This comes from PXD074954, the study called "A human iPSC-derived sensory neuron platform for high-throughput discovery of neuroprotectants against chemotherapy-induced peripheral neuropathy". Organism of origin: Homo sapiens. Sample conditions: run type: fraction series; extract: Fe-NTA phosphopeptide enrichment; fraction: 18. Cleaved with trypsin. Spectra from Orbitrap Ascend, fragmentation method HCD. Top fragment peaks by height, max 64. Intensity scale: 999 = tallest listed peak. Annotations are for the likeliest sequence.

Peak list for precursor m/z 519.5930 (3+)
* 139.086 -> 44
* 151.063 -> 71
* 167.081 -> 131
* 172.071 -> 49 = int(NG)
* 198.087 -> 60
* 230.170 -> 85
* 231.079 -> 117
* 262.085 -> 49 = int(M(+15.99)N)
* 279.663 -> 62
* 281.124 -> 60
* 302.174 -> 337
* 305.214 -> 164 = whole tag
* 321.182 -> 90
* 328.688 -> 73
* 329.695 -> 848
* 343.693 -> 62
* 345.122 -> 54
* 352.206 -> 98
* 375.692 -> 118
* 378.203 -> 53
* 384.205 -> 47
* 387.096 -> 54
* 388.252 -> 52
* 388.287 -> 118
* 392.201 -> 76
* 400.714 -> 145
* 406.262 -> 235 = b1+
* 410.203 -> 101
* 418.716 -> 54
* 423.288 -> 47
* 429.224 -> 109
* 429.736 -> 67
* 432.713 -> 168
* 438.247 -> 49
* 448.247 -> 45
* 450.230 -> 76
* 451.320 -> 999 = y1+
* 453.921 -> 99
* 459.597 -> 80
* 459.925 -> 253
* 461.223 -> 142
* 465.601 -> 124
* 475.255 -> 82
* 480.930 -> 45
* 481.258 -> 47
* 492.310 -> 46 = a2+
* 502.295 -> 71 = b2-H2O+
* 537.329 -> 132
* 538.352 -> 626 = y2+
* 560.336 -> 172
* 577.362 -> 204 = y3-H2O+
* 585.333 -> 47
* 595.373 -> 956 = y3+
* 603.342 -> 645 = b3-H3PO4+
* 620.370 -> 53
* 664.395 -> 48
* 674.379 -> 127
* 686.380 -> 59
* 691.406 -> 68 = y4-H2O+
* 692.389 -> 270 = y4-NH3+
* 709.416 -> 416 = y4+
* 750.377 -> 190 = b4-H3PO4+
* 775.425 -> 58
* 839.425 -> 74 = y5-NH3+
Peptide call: (+304.21)-TNT(+79.97)M(+15.99)NGSK(+304.21) (confidence 0.70); (+304.21)-T(+79.97)NTM(+15.99)NGSK(+304.21) (confidence 0.30)
Positional isomers that this scan does not fully resolve.
Protein match: Protein enabled homolog (ENAH, Q8N8S7)
Residues: 500-507
Taxon: Homo sapiens